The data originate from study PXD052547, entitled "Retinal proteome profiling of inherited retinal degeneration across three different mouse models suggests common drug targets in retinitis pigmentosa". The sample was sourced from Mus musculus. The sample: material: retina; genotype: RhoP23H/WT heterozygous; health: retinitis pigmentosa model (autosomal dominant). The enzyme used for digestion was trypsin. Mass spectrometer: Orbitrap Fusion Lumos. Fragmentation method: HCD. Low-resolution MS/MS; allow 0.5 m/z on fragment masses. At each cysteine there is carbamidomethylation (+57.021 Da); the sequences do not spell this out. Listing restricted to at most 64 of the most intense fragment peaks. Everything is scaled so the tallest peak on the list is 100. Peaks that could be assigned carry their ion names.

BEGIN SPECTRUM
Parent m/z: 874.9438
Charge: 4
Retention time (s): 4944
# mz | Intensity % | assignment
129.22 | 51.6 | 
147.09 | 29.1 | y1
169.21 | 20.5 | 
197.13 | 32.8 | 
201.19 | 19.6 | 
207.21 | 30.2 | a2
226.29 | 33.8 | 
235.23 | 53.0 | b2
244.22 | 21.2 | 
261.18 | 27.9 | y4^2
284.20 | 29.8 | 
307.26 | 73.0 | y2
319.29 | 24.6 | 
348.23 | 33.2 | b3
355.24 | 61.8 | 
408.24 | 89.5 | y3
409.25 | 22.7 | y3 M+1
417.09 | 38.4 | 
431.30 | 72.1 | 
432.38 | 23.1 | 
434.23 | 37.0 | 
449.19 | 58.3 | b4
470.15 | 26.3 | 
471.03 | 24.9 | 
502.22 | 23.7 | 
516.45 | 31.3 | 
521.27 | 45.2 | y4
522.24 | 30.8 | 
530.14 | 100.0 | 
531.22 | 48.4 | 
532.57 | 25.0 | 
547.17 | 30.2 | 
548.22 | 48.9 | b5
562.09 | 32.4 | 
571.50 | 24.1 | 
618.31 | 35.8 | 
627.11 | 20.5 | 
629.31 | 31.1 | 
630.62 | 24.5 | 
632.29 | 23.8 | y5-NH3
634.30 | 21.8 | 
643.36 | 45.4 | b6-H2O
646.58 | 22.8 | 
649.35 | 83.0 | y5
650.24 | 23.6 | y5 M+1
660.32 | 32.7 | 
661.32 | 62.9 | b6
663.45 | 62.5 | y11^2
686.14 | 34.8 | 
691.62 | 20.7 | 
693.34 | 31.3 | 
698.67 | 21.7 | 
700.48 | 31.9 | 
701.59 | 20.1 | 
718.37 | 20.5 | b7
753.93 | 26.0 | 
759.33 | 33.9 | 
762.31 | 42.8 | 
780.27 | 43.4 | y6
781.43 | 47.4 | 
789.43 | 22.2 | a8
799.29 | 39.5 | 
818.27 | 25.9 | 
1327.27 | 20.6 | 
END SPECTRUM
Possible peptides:
#1 AYLTVLGVPEKPQISGFSSPVMEGDLMQLTCK at M+1 (prob. 60%)
#2 AYLTVLGVPEKPQISGFSSPVMEGDLMQ[Deamidated]LTCK (prob. 15%)
#3 AYLTVLGVPEKPQ[Deamidated]ISGFSSPVMEGDLMQLTCK (prob. 10%)
Neutral mass: 3495.746 Da (M+1 peak)